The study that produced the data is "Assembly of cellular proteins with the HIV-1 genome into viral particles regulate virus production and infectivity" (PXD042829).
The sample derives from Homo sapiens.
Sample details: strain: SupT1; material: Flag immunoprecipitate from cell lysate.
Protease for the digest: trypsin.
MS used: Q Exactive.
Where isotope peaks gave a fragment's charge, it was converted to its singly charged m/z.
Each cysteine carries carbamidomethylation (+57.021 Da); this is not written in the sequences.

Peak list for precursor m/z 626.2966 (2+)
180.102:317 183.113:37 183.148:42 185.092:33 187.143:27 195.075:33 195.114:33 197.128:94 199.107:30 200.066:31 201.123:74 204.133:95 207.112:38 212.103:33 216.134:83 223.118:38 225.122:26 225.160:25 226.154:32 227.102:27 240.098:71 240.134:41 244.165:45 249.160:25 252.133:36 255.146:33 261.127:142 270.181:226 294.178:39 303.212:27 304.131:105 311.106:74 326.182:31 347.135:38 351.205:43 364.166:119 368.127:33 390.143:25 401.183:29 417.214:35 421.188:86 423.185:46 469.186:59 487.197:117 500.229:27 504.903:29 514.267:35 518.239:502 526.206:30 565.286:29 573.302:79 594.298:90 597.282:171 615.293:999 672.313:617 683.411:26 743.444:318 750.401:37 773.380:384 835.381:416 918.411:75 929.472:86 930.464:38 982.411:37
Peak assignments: y2 +GK = 204.133; y3 +C = 364.166; y4 +G = 421.188; y5 +P = 518.239; y6 +P = 615.293; y7 +G = 672.313; y8 +Y = 835.381; y9 +M[+15.9949] = 982.411; b3 +GVL = 270.181; b4 +M[+15.9949] = 417.214; y3-NH3 = 347.135; y9-CH4SO = 918.411; b6-CH4SO = 573.302; precursor-CH4SO^2 = 594.298; internal-PP = 195.114; internal-GPP = 252.133; internal-LM[+15.9949] = 261.127; internal-M[+15.9949]Y = 311.106; internal-M[+15.9949]YG = 368.127; internal-PPGCG = 469.186
Proposed sequence: GVLM[+15.9949]YGPPGCGK - 99%
PTMs: oxidation on M4; Formula: C54H86N14O16S2; Calculated monoisotopic mass: 1250.5788 Da; Precursor error: -0.1 ppm; Share of listed intensity explained: 57%; Cleavages seen: 8 of 11; Residues whose order the peaks leave open: G1-L3, G11-K12